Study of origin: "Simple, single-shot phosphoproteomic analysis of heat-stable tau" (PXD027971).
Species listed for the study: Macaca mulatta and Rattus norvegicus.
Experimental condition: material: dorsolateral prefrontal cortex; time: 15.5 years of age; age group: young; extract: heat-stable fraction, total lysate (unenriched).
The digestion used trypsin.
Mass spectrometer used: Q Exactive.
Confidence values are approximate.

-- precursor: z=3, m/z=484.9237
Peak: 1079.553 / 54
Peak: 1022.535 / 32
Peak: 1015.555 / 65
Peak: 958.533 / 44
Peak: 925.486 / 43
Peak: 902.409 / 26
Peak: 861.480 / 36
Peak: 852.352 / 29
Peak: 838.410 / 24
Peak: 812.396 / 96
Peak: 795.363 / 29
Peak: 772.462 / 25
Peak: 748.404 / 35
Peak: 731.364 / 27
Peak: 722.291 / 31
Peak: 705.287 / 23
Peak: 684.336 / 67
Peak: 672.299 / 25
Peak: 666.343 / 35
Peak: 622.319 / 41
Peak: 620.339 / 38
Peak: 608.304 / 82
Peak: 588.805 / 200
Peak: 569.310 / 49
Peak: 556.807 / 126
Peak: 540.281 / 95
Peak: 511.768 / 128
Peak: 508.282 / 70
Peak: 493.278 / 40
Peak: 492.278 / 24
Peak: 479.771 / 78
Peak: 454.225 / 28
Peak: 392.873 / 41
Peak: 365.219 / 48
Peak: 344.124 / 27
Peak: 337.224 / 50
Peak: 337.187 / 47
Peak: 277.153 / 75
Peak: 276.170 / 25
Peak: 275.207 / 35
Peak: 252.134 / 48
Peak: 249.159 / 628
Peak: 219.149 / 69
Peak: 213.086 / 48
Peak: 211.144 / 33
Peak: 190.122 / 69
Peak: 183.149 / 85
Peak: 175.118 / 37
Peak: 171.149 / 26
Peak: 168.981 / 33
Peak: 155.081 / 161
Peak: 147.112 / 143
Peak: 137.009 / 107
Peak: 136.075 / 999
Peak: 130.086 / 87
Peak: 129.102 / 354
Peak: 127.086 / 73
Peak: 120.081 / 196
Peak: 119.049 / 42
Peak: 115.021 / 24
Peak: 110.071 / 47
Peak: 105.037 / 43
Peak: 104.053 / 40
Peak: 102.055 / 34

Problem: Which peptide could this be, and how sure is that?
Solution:
  YLPGPLQDM[Oxidation]FKK - 0.99

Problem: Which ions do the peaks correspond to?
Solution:
  136.075 imm(Y)
  249.159 a(2)+
  129.102 y(1)-H2O+
  588.805 y(10)++
  120.081 imm(F)
  155.081 internal PG
  147.112 y(1)+
  511.768 y(8)++
  556.807 y(10)-CH4SO++
  812.396 y(6)+
  540.281 y(9)++
  130.086 y(1)-NH3+
  183.149 internal LP-CO
  608.304 internal PGPLQD
  479.771 y(8)-CH4SO++
  277.153 b(2)+
  127.086 internal PG-CO
  508.282 y(9)-CH4SO++
  684.336 y(5)+
  1015.555 y(9)-CH4SO+
  1079.553 y(9)+
  569.310 y(4)+
  365.219 internal LPGP
  252.134 internal PGP
  958.533 y(8)-CH4SO+
  925.486 y(7)+
  392.873 y(10)+++
  104.053 imm(M)
  493.278 internal PGPLQ
  620.339 y(5)-CH4SO+
  861.480 y(7)-CH4SO+
  275.207 y(2)+
  211.144 internal LP
  1022.535 y(8)+
  795.363 y(6)-NH3+
  454.225 internal PLQD
  276.170 internal FK